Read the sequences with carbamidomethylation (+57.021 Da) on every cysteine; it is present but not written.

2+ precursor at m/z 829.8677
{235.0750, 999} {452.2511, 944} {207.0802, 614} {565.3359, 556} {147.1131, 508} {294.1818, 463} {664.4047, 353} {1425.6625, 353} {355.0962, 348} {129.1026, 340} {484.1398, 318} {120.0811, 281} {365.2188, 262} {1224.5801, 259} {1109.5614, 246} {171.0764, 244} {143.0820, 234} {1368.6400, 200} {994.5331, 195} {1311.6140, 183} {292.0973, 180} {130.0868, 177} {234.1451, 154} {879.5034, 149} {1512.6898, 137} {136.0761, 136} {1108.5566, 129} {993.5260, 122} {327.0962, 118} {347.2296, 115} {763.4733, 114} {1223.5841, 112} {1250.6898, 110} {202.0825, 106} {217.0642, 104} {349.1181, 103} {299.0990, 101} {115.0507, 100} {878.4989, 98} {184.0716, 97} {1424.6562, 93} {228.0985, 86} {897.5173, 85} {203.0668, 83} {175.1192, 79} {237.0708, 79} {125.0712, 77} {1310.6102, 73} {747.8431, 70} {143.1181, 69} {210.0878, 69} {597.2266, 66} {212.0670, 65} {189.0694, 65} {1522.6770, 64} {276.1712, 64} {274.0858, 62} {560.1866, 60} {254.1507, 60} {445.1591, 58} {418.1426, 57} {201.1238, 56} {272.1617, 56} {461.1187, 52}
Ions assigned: {"y1 +K": 147.11, "y2 +F": 294.18, "y3 +A": 365.22, "y4 +S": 452.25, "y5 +I": 565.34, "y6 +V": 664.40, "y7 +V": 763.47, "y8 +D": 878.50, "y9 +D": 993.53, "y10 +D": 1108.56, "y11 +D": 1223.58, "y12 +S": 1310.61, "y14 +GG": 1424.66, "b2 +M[+15.9949]S": 235.08, "b3 +G": 292.10, "b4 +G": 349.12, "y1-H2O": 129.10, "y1-NH3": 130.09, "y2-H2O": 276.17, "b2-CH4SO": 171.08, "b2-H2O": 217.06, "b3-CH4SO": 228.10, "b3-H2O": 274.09, "b5-H2O": 418.14, "a2": 207.08, "internal GG": 115.05, "internal SGG-H2O": 184.07, "internal IS": 201.12, "internal SGG": 202.08, "internal SD": 203.07, "internal ISA-H2O": 254.15, "internal ISA": 272.16, "internal DDDV": 445.16, "internal DDDD": 461.12, "imm. F": 120.08}
Best match: M[+15.9949]SGGSDDDDVVISAFK
Conf.: 99%
Mods: oxidation on M1 | Molecular formula: C68H107N17O29S | Monoisotopic mass: 1657.7141 Da | Explained intensity: 65% | Backbone bonds with an ion: 14 of 15 | Neutral mass: 1657.721 Da | Residues whose order the peaks leave open: M1-S2

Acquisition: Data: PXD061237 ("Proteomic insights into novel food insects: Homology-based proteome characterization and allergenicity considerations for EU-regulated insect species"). Six edible insect species were profiled by nanoflow LC-MS/MS to build homology-based protein databases and detect allergens. The design compares species rather than treatments. Sample conditions: material: dried whole insect powder. The sample was digested using trypsin. Instrument for these spectra: Q Exactive HF.